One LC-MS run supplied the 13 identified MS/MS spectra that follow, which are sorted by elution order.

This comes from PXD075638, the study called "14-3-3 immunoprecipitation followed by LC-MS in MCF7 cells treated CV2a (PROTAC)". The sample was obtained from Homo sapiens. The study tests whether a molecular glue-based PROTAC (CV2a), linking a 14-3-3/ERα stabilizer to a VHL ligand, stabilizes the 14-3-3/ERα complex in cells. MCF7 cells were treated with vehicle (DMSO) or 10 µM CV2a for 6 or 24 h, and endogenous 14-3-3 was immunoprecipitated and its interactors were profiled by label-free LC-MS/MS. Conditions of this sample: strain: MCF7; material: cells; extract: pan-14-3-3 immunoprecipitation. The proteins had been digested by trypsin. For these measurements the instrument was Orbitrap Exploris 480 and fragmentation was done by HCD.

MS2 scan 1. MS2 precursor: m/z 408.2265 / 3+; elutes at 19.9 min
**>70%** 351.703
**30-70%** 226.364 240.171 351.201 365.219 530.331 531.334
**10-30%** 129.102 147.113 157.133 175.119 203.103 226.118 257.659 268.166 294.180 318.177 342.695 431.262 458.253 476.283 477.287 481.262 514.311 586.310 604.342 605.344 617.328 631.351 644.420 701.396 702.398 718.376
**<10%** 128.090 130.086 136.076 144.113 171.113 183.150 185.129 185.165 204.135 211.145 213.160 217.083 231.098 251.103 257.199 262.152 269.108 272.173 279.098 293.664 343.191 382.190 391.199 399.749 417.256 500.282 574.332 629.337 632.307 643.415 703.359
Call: HMLVLDPNKR
Estimated confidence: 90%
Modified residues: none
Cleavages seen: 7 of 9
Peak identities:
175.12 → y1
257.66 → y4++
269.11 → b2
382.19 → b3
417.26 → y3
481.26 → b4
514.31 → y4
629.34 → y5

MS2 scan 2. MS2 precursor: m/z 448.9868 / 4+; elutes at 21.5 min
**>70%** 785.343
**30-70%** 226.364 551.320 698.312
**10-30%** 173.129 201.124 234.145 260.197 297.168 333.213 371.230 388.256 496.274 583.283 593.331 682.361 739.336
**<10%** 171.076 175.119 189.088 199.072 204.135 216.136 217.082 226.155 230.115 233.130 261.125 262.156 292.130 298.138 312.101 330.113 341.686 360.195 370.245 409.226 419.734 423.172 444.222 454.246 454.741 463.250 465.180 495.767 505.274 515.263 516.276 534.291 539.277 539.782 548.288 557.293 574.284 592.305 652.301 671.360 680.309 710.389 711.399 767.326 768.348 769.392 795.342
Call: KPSLFHQSTSSPYVSK
Estimated confidence: 99%
Modified residues: none
Cleavages seen: 9 of 15
Peak identities:
216.14 → y2-H2O
226.16 → b2
234.15 → y2
297.17 → y5++
333.21 → y3
419.73 → b7++
454.25 → b8-H2O++
454.74 → b8-NH3++
463.25 → b8++
496.27 → y4
548.29 → b10-H2O++
557.29 → b10++
593.33 → y5
710.39 → b6

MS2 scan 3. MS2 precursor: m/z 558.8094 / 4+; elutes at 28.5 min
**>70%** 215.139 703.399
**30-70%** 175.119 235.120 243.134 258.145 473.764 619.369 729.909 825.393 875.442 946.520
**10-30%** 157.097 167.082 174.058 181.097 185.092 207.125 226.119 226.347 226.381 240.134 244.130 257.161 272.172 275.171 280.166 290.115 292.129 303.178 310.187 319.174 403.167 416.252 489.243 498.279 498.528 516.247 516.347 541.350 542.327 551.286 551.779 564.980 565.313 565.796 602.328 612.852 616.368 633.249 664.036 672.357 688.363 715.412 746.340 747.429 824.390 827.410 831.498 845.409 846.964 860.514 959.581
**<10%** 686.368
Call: LEPSLPHPHHQVLQPHLPR
Estimated confidence: 99%
Modified residues: none
Cleavages seen: 10 of 18
Peak identities:
175.12 → y1
207.13 → y5+++
215.14 → a2
243.13 → b2
272.17 → y2
310.19 → y5++
498.28 → y17++++
498.53 → y17++++ 13C
564.98 → y14+++
565.31 → y14+++ 13C
612.85 → y10++
619.37 → y5
664.04 → y17+++
729.91 → y12++
747.43 → y6
846.96 → y14++
860.51 → y7
959.58 → y8
Further peaks fit a co-eluting peptide: LEC(cam)LLNNNK (2+), giving b3 403.17, y4 489.24, b4 516.25, y5 602.33, y6 715.41, y7 875.44

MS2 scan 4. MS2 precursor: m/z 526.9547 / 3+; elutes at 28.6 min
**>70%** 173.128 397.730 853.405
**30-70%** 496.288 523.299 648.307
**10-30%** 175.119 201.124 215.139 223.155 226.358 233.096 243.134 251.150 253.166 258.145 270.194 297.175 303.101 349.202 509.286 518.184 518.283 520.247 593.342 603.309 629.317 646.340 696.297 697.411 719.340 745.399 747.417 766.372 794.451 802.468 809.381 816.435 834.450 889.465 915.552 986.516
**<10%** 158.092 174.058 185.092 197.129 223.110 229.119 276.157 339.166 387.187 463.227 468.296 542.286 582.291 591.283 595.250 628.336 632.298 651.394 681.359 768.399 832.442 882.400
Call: LRPEPPGSVQLEEK
Estimated confidence: 99%
Modified residues: none
Cleavages seen: 9 of 13
Peak identities:
175.12 → b3-H2O++
253.17 → b2-NH3
258.15 → y2-H2O
270.19 → b2
276.16 → y2
297.18 → b5++
339.17 → int. PPGS
387.19 → y3-H2O
468.30 → a4
496.29 → b4
518.28 → y4
542.29 → y10++
593.34 → b5
628.34 → y5-H2O
629.32 → y5-NH3
646.34 → y5
747.42 → b7
816.44 → b8-H2O
832.44 → y7
834.45 → b8
889.47 → y8
986.52 → y9

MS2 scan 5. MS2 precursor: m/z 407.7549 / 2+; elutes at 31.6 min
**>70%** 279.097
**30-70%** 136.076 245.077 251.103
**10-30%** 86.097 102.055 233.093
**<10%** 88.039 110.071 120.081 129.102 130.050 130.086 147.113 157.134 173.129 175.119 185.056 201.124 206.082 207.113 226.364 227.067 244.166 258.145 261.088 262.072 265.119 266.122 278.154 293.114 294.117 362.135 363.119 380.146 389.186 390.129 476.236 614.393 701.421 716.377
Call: LSSGLLPK
Estimated confidence: 90%
Modified residues: none
Cleavages seen: 4 of 7
Peak identities:
86.10 → L/I immonium
129.10 → y1-H2O
130.09 → y1-NH3
147.11 → y1
173.13 → a2
201.12 → b2
244.17 → y2
614.39 → y6
701.42 → y7

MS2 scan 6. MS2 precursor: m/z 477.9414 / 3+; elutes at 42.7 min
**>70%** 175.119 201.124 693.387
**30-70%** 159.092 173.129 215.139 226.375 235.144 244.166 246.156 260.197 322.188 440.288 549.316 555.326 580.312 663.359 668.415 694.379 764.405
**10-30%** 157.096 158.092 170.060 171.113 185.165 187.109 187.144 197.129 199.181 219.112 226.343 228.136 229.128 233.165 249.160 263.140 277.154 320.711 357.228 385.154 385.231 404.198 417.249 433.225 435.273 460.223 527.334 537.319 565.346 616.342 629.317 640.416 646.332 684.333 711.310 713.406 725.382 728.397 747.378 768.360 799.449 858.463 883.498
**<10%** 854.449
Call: SLRPTITNNLFR
Estimated confidence: 99%
Modified residues: none
Cleavages seen: 9 of 11
Peak identities:
158.09 → y1-NH3
173.13 → a2
175.12 → y1
201.12 → b2
322.19 → y2
357.23 → b3
385.23 → b7++
435.27 → y3
527.33 → a5
537.32 → b5-H2O
549.32 → y4
555.33 → b5
640.42 → a6
646.33 → y5-NH3
663.36 → y5
668.42 → b6
747.38 → y6-NH3
764.41 → y6
883.50 → b8

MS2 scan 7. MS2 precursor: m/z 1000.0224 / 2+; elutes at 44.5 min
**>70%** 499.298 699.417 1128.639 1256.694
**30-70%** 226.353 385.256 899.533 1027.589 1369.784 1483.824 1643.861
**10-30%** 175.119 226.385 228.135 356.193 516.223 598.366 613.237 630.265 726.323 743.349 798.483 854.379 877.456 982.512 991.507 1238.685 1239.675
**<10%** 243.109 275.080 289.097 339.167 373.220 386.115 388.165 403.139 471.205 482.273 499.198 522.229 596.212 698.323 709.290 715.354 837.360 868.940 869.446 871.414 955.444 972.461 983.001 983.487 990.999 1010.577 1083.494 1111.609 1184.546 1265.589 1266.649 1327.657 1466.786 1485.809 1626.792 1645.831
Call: LNQC(cam)NLQTQTVTVNPIR
Estimated confidence: 99%
Modified residues: carbamidomethylation on C4
Cleavages seen: 14 of 16
Peak identities:
175.12 → y1
228.14 → b2
243.11 → int. NQ
275.08 → int. C(cam)N
289.10 → int. QC(cam)
339.17 → b3-NH3
356.19 → b3
385.26 → y3
388.17 → int. C(cam)NL
403.14 → int. NQC(cam)
482.27 → y4-NH3
499.20 → b4-NH3
499.30 → y4
516.22 → b4
598.37 → y5
613.24 → b5-NH3
630.27 → b5
699.42 → y6
715.35 → a6
726.32 → b6-NH3
743.35 → b6
798.48 → y7
854.38 → b7-NH3
871.41 → b7
877.46 → y15-H2O++
899.53 → y8
972.46 → b8
991.51 → p-NH3++
1027.59 → y9
1083.49 → b9-NH3
1111.61 → y10-NH3
1128.64 → y10
1184.55 → b10-NH3
1238.69 → y11-H2O
1239.68 → y11-NH3
1256.69 → y11
1369.78 → y12
1466.79 → y13-NH3
1483.82 → y13
1643.86 → y14

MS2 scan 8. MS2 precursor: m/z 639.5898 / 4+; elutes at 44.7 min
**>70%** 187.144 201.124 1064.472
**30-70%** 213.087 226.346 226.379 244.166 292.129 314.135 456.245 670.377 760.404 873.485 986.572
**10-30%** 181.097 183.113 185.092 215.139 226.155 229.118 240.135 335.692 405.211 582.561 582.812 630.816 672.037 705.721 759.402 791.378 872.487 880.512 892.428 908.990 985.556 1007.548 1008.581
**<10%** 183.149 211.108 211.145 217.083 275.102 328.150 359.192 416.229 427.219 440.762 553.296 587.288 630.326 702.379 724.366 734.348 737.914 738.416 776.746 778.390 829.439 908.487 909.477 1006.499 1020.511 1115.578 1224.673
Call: EVPDTPTNVQHLTDKPLPESIPK
Estimated confidence: 90%
Modified residues: none
Cleavages seen: 10 of 22
Peak identities:
201.12 → a2
211.11 → b2-H2O
226.16 → y2-H2O
229.12 → b2
244.17 → y2
314.14 → int. PDT
335.69 → y6++
427.22 → int. LPES
440.76 → y8++
582.56 → y21++++
582.81 → y21++++ 13C
670.38 → y6
672.04 → y18+++
705.72 → y19+++
737.91 → y13++
738.42 → y13++ 13C
880.51 → y8
908.49 → y16++
908.99 → y16++ 13C
1007.55 → y18++
1115.58 → y20++
1224.67 → y11
Further peaks fit a co-eluting peptide: TLGDTGFMPPDK (2+), giving b2 215.14, y3 359.19, y4 456.25, y5 587.29, y6 734.35, y7 791.38, y8 892.43, y10 1064.47

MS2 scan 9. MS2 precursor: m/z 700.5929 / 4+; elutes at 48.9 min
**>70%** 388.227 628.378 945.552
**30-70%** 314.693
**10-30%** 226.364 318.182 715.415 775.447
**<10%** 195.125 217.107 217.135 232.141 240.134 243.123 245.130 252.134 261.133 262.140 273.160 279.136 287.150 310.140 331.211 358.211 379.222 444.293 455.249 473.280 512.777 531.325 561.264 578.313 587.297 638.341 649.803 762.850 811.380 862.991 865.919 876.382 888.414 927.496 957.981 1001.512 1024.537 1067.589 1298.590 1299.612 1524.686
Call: SSFTHC(cam)RPPLDPEPPGPPDPPVAFGK
Estimated confidence: 90%
Modified residues: carbamidomethylation on C6
Cleavages seen: 7 of 25
Peak identities:
358.21 → y7++
455.25 → y9-H2O++
512.78 → y10++
638.34 → y13++
649.80 → b11++
715.42 → y7
762.85 → b13++
811.38 → b14++
876.38 → b7
888.41 → b16++
927.50 → y9
1298.59 → b11
1524.69 → b13

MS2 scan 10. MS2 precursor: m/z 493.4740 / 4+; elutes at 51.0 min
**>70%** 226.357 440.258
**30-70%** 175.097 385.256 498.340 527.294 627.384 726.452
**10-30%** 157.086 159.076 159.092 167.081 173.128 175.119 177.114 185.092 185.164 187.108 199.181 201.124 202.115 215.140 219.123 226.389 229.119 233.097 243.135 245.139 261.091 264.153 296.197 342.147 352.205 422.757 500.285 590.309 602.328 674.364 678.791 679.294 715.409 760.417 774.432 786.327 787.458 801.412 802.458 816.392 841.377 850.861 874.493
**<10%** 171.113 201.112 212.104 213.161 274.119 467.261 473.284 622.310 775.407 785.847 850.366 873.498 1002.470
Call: TGIEDVC(cam)GHWGHNFWR
Estimated confidence: 90%
Modified residues: carbamidomethylation on C7
Cleavages seen: 8 of 15
Peak identities:
159.08 → b2
159.09 → W immonium
175.12 → y1
622.31 → y4
678.79 → y10++
679.29 → y10++ 13C
785.85 → y12++
816.39 → y6
850.37 → y13++
850.86 → y13++ 13C
1002.47 → y7

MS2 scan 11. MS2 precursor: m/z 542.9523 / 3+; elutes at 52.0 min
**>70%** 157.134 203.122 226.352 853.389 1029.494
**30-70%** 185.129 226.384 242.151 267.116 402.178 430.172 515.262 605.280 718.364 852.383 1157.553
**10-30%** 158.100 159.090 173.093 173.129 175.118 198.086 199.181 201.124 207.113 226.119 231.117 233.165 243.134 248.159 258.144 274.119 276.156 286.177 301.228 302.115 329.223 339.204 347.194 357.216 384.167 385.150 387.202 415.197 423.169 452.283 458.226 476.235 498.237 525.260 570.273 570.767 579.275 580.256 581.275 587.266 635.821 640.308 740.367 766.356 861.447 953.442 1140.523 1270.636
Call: ALTAEVYFLQC(cam)RR
Estimated confidence: 90%
Modified residues: carbamidomethylation on C11
Cleavages seen: 4 of 12
Peak identities:
157.13 → a2
175.12 → y1
185.13 → b2
286.18 → b3
339.20 → b4-H2O
357.22 → b4
635.82 → y9++
718.36 → b12-NH3++
1270.64 → y9

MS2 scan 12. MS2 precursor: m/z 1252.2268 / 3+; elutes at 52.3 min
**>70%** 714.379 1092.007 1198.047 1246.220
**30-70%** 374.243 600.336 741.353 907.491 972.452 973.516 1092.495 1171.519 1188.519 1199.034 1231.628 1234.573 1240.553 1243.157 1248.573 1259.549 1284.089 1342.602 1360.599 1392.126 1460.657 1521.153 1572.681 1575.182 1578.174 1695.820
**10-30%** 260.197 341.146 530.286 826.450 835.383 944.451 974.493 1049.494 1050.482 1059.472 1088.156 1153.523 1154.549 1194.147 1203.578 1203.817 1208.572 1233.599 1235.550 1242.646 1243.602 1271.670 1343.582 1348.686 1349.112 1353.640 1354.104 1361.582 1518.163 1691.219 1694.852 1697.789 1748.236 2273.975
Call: IESYLNDHSEATPDSNGSALGDRFEGYDNPENLK
Estimated confidence: 90%
Modified residues: none
Cleavages seen: 16 of 33
Peak identities:
260.20 → y2
341.15 → int. NPE
374.24 → y3
600.34 → y5
714.38 → y6
741.35 → y12++
835.38 → b7
944.45 → a8
972.45 → b8
1049.49 → y9
1059.47 → b9
1092.01 → y20++
1171.52 → y32+++
1188.52 → b10
1198.05 → y22++
1246.22 → p-H2O+++
1248.57 → y23++
1259.55 → b11
1284.09 → y24++
1342.60 → b12-H2O
1343.58 → b12-NH3
1360.60 → b12
1392.13 → y26++
1460.66 → y27++
1518.16 → y28++
1521.15 → b28++
1572.68 → b14
1575.18 → y29++
1578.17 → b29++
1691.22 → b31++
1748.24 → b32++
2273.98 → b22

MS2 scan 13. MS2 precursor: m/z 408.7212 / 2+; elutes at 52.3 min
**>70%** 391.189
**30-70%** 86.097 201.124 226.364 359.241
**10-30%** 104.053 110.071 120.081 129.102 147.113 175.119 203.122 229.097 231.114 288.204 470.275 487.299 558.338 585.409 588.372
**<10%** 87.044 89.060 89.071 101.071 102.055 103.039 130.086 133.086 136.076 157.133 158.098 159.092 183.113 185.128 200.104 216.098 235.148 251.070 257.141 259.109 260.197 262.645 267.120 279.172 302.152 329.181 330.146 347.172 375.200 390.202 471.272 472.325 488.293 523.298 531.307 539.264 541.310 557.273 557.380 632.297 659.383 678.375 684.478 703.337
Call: (pyro)-QFAQALR
Estimated confidence: 99%
Modified residues: cyclisation to pyroglutamate on the N-terminus
Cleavages seen: 5 of 6
Peak identities:
86.10 → L/I immonium
101.07 → Q immonium
120.08 → F immonium
175.12 → y1
231.11 → a2
259.11 → b2
288.20 → y2
302.15 → a3
330.15 → b3
347.17 → int. FAQ
359.24 → y3
470.28 → y4-NH3
487.30 → y4
541.31 → y5-NH3
558.34 → y5